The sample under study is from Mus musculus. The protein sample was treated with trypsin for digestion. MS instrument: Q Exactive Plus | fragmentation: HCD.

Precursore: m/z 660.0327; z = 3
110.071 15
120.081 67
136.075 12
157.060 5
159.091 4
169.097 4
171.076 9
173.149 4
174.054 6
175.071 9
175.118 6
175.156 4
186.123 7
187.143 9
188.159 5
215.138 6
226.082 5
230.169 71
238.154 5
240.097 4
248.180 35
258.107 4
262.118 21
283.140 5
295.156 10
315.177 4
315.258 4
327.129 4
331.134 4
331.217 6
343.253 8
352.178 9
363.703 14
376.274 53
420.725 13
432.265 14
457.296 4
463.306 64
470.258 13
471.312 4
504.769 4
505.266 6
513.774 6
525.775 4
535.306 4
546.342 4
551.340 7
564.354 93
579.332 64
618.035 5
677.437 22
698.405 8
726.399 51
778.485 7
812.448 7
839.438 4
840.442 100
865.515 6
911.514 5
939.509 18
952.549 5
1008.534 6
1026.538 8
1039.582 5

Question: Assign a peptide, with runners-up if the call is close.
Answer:
1) [TMT6plex]-TTFFNVSSSTLTSK[TMT6plex]: secure, 99%

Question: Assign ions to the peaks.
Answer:
b5 840.442
y3 564.354
whole tag 230.169
F immonium 120.081
b3 579.332
y2 463.306
y1 376.274
b4 726.399
y4 677.437
int(FN) 262.118
b6 939.509
b2 432.265
int(TL-CO) 187.143
int(SS) 175.071
a4 698.405
b7 1026.538
a5 812.448
y5 778.485
a3 551.340
int(TL) 215.138
b1 331.217
y6 865.515
b7-H2O 1008.534
a6 911.514
y7 952.549
y8 1039.582
int(SS-H2O) 157.060
y3-H2O 546.342

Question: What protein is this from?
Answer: Katanin p60 ATPase-containing subunit A-like 1 (Katnal1, Q8K0T4), residues 265 to 278 (shared; other genes: 1).

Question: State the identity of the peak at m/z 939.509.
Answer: m/z 939.509 corresponds to b6, i.e. the first 6 residues (TTFFNV), charge 1+.